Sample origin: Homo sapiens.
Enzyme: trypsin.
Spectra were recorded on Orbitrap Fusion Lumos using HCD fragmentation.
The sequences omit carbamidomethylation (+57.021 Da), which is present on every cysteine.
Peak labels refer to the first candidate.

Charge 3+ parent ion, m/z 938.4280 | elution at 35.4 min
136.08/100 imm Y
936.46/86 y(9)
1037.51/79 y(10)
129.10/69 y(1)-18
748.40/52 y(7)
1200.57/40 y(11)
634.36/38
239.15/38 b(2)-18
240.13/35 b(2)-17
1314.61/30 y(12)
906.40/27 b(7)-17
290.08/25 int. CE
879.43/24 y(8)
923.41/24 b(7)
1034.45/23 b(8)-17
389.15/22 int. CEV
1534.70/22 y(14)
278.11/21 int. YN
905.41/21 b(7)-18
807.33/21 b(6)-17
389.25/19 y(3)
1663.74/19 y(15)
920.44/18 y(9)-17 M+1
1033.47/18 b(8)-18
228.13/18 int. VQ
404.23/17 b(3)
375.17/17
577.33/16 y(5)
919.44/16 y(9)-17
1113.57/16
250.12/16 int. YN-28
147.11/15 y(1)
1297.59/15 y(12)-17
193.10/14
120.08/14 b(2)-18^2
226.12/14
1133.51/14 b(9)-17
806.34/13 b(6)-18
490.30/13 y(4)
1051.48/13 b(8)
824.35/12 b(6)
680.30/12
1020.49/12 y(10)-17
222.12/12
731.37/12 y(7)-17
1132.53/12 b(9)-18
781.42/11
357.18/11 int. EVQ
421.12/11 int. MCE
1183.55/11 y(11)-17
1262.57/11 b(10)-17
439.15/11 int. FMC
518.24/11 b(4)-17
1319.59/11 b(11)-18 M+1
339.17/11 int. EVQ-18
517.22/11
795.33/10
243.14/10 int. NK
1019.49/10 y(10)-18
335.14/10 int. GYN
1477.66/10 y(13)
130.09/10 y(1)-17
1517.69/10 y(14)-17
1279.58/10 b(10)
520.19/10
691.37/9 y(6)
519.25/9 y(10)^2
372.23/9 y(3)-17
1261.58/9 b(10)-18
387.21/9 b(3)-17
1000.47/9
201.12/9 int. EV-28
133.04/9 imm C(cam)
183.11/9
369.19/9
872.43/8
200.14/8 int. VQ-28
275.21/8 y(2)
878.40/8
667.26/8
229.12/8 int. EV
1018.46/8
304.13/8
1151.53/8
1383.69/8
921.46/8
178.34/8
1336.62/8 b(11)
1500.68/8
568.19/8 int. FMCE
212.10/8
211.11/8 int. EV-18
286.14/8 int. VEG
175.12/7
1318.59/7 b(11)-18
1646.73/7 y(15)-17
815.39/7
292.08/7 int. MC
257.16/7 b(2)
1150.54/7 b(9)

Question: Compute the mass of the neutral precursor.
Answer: Using (m/z − 1.00728) × 3, the mass is 2812.262 Da.

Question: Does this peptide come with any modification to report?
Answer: Modifications to report: none.

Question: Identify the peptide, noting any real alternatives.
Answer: QKFMCEVQVEGYNYTGMGNSTNKK 0.99

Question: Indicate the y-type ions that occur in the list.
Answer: y1, y2, y3, y4, y5, y6, y7, y8, y9, y10, y11, y12, y13, y14 and y15.